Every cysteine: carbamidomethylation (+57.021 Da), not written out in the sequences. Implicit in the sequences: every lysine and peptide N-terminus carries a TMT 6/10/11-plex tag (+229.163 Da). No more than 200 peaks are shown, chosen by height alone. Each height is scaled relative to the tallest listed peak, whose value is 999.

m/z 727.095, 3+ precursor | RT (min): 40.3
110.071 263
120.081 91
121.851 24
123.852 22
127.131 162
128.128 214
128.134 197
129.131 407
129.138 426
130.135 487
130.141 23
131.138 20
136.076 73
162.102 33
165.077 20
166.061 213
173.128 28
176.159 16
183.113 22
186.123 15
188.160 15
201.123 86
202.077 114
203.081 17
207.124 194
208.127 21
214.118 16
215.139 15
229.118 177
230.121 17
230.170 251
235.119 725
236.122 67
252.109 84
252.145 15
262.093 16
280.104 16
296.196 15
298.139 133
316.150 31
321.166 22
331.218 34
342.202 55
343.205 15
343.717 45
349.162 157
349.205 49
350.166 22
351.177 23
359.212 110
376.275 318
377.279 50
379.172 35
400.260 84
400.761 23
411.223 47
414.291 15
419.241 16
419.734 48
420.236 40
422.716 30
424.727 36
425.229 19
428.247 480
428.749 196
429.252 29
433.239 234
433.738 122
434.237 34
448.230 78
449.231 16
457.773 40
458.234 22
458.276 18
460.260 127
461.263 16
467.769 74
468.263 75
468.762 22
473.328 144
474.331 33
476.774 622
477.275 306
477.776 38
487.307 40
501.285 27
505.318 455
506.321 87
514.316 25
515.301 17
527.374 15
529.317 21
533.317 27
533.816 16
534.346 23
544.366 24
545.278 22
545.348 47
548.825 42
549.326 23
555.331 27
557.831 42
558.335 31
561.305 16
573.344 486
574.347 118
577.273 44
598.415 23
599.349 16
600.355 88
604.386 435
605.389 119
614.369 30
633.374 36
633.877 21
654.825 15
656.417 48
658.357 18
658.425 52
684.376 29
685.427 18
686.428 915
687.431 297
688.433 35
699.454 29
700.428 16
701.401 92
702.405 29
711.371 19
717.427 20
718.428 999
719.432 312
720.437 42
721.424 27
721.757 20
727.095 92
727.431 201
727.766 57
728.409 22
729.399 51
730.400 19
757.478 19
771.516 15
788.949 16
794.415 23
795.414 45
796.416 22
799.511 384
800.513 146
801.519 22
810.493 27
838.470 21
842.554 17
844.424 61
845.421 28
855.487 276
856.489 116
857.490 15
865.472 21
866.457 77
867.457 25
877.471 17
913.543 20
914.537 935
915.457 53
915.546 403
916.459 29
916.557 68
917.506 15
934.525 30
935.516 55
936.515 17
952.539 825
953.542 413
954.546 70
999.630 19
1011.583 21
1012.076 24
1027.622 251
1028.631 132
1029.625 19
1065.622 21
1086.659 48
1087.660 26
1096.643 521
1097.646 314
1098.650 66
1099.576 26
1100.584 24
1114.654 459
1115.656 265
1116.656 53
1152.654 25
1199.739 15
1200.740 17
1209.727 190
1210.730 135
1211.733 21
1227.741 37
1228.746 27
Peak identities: 376.28 is y1 | 505.32 is y2 | 604.39 is y3 | 718.43 is y4 | 855.49 is y5 | 428.25 is y5++ | 952.54 is y6 | 476.77 is y6++ | 1065.62 is y7 | 533.32 is y7++ | 1152.65 is y8 | 633.37 is y9++ | 359.21 is b1 | 460.26 is b2 | 573.34 is b3 | 686.43 is b4 | 799.51 is b5 | 914.54 is b6 | 1027.62 is b7 | 1114.65 is b8 | 1227.74 is b9 | 487.31 is y2-H2O | 701.40 is y4-NH3 | 419.24 is y5-H2O++ | 419.73 is y5-NH3++ | 934.53 is y6-H2O | 935.52 is y6-NH3 | 467.77 is y6-H2O++ | 468.26 is y6-NH3++ | 555.33 is b3-H2O | 1096.64 is b8-H2O | 1209.73 is b9-H2O | 331.22 is a1 | 545.35 is a3 | 771.52 is a5 | 999.63 is a7 | 1086.66 is a8 | 1199.74 is a9 | 721.42 is parent-NH3+++ | 727.10 is parent+++ | 173.13 is int. LS-CO | 183.11 is int. LS-H2O | 186.12 is int. NV-CO | 201.12 is int. LS | 207.12 is int. PH-CO | 214.12 is int. NV | 215.14 is int. TL | 229.12 is int. ID | 235.12 is int. PH | 252.11 is int. HN | 298.14 is int. DLS-H2O | 316.15 is int. DLS | 342.20 is int. IID | 349.16 is int. PHN | 351.18 is int. HNV | 448.23 is int. PHNV | 577.27 is int. PHNVE | 110.07 is imm H | 230.17 is cleaved tag | 127.13 is reporter | 128.13 is reporter | 128.13 is reporter | 129.13 is reporter | 129.14 is reporter | 130.14 is reporter | 130.14 is reporter | 131.14 is reporter | 208.13 is int. PH-CO iso1 | 230.12 is int. ID iso1 | 236.12 is int. PH iso1 | 343.21 is int. IID iso1 | 350.17 is int. PHN iso1 | 377.28 is y1 iso1 | 420.24 is y5-NH3++ iso1 | 428.75 is y5++ iso1 | 429.25 is y5++ iso2 | 449.23 is int. PHNV iso1 | 461.26 is b2 iso1 | 468.76 is y6-NH3++ iso1 | 477.28 is y6++ iso1 | 477.78 is y6++ iso2 | 506.32 is y2 iso1 | 533.82 is y7++ iso1 | 574.35 is b3 iso1 | 605.39 is y3 iso1 | 633.88 is y9++ iso1 | 687.43 is b4 iso1 | 688.43 is b4 iso2 | 702.41 is y4-NH3 iso1 | 719.43 is y4 iso1 | 720.44 is y4 iso2 | 721.76 is parent-NH3+++ iso1 | 727.43 is parent+++ iso1 | 727.77 is parent+++ iso2 | 800.51 is b5 iso1 | 801.52 is b5 iso2 | 856.49 is y5 iso1 | 857.49 is y5 iso2 | 915.55 is b6 iso1 | 916.56 is b6 iso2 | 936.52 is y6-NH3 iso1 | 953.54 is y6 iso1 | 954.55 is y6 iso2 | 1028.63 is b7 iso1 | 1087.66 is a8 iso1 | 1097.65 is b8-H2O iso1 | 1098.65 is b8-H2O iso2 | 1115.66 is b8 iso1 | 1116.66 is b8 iso2 | 1200.74 is a9 iso1 | 1210.73 is b9-H2O iso1 | 1211.73 is b9-H2O iso2 | 1228.75 is b9 iso1
Assignment: ETLIIDLSIPHNVEK, probability 99%
PTMs: only the fixed ones; Chemical formula: C93[13C]8H169N21[15N]2O29; Theoretical neutral mass: 2178.2666 Da; Source protein: Glutamyl-tRNA reductase (hemA, A0A411DRM1); Location: 274-288; Neutral mass: 2178.263 Da
Another precursor seems to contribute: AEDIADAIAYCVNAPK/3 at m/z 727.05, with 473.33 is y2 | 544.37 is y3 | 545.28 is b3 | 658.36 is b4 | 729.40 is b5 | 757.48 is y5 | 844.42 is b6 | 915.46 is b7 | 917.51 is y6 | 1099.58 is b9

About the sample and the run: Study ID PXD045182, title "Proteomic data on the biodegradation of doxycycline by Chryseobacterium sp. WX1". In terms of species, the sample is from Chryseobacterium sp. P567. Sample details: strain: WX1; material: cells; time: 24 h; medium: doxycycline degradation medium. Enzymatic digestion was performed using trypsin. MS instrument: Orbitrap Exploris 480 | fragmentation: HCD.